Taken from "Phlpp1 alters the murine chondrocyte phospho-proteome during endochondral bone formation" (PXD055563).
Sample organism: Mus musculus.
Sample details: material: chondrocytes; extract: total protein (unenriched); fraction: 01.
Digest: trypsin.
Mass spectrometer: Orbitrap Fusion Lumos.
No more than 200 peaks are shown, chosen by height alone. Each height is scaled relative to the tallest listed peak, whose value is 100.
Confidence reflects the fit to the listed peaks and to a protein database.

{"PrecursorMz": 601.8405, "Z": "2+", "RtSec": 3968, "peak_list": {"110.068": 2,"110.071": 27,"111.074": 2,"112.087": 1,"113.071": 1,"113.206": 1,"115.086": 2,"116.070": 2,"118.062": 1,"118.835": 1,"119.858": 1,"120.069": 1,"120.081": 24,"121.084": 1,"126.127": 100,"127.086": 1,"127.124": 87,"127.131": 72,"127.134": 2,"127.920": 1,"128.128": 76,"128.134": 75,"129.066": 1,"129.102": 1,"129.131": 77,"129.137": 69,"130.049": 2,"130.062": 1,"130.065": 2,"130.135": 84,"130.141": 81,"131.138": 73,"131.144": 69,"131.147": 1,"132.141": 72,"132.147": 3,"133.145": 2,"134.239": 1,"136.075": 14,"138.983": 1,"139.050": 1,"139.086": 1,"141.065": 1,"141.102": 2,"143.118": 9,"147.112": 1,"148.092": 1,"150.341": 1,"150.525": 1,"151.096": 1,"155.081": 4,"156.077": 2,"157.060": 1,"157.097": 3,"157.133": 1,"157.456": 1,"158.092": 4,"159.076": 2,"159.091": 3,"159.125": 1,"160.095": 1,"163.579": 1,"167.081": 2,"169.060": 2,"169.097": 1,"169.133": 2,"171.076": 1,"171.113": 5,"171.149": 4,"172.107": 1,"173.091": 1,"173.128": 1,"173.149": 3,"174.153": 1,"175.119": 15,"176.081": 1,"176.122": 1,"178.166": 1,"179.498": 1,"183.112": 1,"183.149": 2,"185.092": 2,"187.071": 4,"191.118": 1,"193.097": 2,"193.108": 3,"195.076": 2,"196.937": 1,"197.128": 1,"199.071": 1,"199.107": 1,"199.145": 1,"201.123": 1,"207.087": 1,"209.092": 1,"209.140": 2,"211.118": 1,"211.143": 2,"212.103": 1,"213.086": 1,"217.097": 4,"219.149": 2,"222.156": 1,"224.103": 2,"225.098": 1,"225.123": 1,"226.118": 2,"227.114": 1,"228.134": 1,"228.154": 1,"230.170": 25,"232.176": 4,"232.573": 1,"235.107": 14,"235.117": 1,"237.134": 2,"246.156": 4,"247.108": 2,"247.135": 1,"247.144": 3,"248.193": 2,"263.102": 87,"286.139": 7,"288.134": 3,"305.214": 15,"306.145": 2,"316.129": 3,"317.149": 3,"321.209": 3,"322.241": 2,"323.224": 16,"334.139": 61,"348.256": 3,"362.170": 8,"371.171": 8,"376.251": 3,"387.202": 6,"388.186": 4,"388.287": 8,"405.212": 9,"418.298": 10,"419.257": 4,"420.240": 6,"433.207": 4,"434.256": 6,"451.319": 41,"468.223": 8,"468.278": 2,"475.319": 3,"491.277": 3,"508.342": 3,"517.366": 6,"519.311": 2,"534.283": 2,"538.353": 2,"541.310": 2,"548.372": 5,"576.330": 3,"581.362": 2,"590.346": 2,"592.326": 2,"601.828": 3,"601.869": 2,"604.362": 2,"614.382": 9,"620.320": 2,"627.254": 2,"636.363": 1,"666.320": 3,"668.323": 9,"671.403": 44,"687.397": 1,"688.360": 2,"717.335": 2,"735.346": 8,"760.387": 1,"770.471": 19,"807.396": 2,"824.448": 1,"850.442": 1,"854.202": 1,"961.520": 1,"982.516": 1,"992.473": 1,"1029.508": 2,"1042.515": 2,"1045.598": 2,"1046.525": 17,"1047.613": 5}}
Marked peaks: 120.081: imm. F, 121.084: imm. F isotope, 126.127: tag reporter, 127.124: tag reporter, 127.131: tag reporter, 127.134: tag reporter, 128.128: tag reporter, 128.134: tag reporter, 129.102: int(VG-CO), 129.131: tag reporter, 129.137: tag reporter, 130.135: tag reporter, 130.141: tag reporter, 131.138: tag reporter, 131.144: tag reporter, 131.147: tag reporter, 132.141: tag reporter, 132.147: tag reporter, 133.145: tag reporter, 136.075: imm. Y, 143.118: int(AV-CO), 157.097: int(VG), 159.076: int(DA-CO), 171.113: int(AV), 171.149: int(VV-CO), 187.071: int(DA), 199.145: int(VV), 235.107: a2, 263.102: b2, 286.139: int(DAV), 305.214: tag ion, 306.145: a3, 316.129: b3-H2O, 334.139: b3, 405.212: a4, 433.207: b4, 451.319: y1, 614.382: y2, 671.403: y3, 770.471: y4
Suggested sequence: FDAVVGYK[TMTpro]
Conf.: secure
Elemental formula: C51[13C]7H88N10[15N]2O15; Calculated monoisotopic mass: 1201.6668 Da; Mass error: -0.3 ppm; Protein's organism: Mus musculus; Precursor neutral mass: 1201.666 Da